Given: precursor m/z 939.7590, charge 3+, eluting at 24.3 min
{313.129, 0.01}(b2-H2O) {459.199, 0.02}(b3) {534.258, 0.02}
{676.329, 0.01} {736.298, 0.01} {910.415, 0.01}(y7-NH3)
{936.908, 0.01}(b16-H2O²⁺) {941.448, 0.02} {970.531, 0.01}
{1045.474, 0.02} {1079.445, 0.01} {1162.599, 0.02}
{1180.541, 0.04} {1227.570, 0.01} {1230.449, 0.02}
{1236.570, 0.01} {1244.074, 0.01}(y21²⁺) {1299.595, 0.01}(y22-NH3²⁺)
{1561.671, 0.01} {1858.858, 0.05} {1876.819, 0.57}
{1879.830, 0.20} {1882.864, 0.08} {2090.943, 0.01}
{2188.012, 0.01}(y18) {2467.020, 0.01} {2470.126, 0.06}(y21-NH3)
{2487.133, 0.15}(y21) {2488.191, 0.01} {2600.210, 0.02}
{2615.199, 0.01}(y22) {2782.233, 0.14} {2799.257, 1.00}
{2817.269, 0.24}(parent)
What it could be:
1. W[Oxidation]QQGNVFSC[Carbamidomethyl]SVMHEALHNHYTQK 40%
Precursor neutral mass: 2816.255 Da

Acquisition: The sample was prepared from Homo sapiens. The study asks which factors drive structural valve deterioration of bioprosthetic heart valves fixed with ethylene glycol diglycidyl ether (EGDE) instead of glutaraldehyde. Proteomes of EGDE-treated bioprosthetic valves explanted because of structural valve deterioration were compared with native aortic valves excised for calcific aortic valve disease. The protein sample was treated with trypsin for digestion. The data come from maXis.